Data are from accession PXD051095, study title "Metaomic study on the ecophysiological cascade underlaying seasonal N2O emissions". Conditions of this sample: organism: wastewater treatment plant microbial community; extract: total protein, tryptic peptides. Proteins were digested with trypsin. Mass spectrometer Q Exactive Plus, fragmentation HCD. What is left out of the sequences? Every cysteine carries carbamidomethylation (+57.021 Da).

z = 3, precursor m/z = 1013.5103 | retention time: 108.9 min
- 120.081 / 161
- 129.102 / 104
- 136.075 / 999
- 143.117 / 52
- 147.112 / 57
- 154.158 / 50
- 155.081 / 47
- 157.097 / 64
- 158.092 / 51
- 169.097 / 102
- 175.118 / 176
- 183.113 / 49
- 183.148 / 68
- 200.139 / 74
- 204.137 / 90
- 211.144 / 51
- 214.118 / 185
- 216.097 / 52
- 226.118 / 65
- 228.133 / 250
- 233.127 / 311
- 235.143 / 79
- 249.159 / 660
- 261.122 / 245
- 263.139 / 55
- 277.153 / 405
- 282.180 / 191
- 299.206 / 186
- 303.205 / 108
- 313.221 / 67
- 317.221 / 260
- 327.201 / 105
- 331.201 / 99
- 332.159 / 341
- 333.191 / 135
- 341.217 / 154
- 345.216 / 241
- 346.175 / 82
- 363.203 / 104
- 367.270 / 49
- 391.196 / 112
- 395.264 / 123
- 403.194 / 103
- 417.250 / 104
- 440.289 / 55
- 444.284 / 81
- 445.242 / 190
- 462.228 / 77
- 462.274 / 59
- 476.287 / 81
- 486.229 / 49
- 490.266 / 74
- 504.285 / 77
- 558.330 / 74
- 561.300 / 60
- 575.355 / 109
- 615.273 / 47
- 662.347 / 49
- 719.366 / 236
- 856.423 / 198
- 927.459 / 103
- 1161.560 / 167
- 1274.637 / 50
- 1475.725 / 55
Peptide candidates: {"LYVGGLPYAATESQLSNLFSAHGTVESAR": 0.90}
PTMs: none
Formula: C135H208N36O44
Precursor error: -1.8 ppm
Intensity explained: 66%
Bond coverage: 13 of 28
Order not fixed by the main ion series: L1-Y2, V3-G5, L6-L15, S16-N17, F19-S20, S27-A28
Ion assignments: immonium F at 120.081; internal VG-28 at 129.102; immonium Y at 136.075; internal VG at 157.097; y1-17 at 158.092; y1 at 175.118; internal LP-28 at 183.148; internal NL-28 at 200.139; internal LP at 211.144; internal VGG at 214.118; internal SQ at 216.097; internal NL at 228.133; internal PY-28 at 233.127; internal YV-28 at 235.143; a2 at 249.159; internal PY at 261.122; internal YV at 263.139; b2 at 277.153; internal VGGL at 327.201; internal PYA at 332.159; y3 at 333.191; internal PYAA at 403.194; internal LPYA at 445.242; y4 at 462.228; b5 at 490.266; y5 at 561.300; y6 at 662.347; y7 at 719.366; y8 at 856.423; y9 at 927.459; y11 at 1161.560; y12 at 1274.637; y14 at 1475.725